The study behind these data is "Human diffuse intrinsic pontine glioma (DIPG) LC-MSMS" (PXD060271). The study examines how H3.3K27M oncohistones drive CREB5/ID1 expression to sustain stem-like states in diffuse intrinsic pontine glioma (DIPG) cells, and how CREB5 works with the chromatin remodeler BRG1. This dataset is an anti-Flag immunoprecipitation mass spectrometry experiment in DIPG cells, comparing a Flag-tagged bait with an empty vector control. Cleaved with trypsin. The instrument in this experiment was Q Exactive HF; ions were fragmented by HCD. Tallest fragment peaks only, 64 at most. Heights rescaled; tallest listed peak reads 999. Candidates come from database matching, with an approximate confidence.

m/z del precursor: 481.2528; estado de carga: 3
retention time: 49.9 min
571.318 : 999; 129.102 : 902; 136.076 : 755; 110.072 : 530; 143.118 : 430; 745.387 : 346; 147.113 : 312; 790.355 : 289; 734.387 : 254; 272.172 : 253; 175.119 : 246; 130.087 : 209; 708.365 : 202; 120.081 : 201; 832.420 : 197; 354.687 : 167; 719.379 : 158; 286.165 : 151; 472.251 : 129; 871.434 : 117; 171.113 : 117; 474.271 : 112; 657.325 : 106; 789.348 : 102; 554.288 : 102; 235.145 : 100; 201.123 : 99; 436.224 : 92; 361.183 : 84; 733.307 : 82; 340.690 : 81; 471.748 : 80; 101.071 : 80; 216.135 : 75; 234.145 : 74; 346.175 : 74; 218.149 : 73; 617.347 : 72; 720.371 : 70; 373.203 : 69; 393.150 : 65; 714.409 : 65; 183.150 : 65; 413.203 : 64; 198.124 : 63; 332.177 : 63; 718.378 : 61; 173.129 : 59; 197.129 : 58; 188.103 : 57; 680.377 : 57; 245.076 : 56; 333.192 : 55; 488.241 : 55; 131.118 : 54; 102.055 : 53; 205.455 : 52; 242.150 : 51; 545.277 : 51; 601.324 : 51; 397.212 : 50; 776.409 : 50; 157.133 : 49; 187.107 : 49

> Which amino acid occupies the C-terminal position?
R, that is, arginine.

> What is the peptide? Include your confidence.
1) KAEELHYPLGER (prob. 99%)

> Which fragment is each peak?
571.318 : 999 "b5"; 129.102 : 902 "none"; 136.076 : 755 "imm. Y"; 110.072 : 530 "imm. H"; 143.118 : 430 "int LG-CO"; 745.387 : 346 "none"; 147.113 : 312 "none"; 790.355 : 289 "none"; 734.387 : 254 "y6"; 272.172 : 253 "none"; 175.119 : 246 "y1"; 130.087 : 209 "none"; 708.365 : 202 "b6"; 120.081 : 201 "none"; 832.420 : 197 "none"; 354.687 : 167 "b6++"; 719.379 : 158 "none"; 286.165 : 151 "y5++"; 472.251 : 129 "none"; 871.434 : 117 "b7"; 171.113 : 117 "int LG"; 474.271 : 112 "y4"; 657.325 : 106 "y11++"; 789.348 : 102 "none"; 554.288 : 102 "b5-NH3"; 235.145 : 100 "none"; 201.123 : 99 "none"; 436.224 : 92 "b7++"; 361.183 : 84 "y3"; 733.307 : 82 "none"; 340.690 : 81 "none"; 471.748 : 80 "none"; 101.071 : 80 "none"; 216.135 : 75 "none"; 234.145 : 74 "none"; 346.175 : 74 "b6-NH3++"; 218.149 : 73 "none"; 617.347 : 72 "none"; 720.371 : 70 "none"; 373.203 : 69 "none"; 393.150 : 65 "none"; 714.409 : 65 "none"; 183.150 : 65 "none"; 413.203 : 64 "none"; 198.124 : 63 "none"; 332.177 : 63 "none"; 718.378 : 61 "none"; 173.129 : 59 "none"; 197.129 : 58 "none"; 188.103 : 57 "none"; 680.377 : 57 "a6"; 245.076 : 56 "none"; 333.192 : 55 "none"; 488.241 : 55 "none"; 131.118 : 54 "none"; 102.055 : 53 "imm. E"; 205.455 : 52 "none"; 242.150 : 51 "none"; 545.277 : 51 "none"; 601.324 : 51 "none"; 397.212 : 50 "int PLGE"; 776.409 : 50 "none"; 157.133 : 49 "none"; 187.107 : 49 "none"

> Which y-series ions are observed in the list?
y1, y3, y4, y5, y6 and y11.

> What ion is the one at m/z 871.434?
Peak at m/z 871.434, assigned b7: the first 7 residues (KAEELHY), charge 1+.

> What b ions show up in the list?
b5, b6 and b7.

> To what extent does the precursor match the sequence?
The calculated m/z equals 481.2527; accordingly, the error equals +0.3 ppm.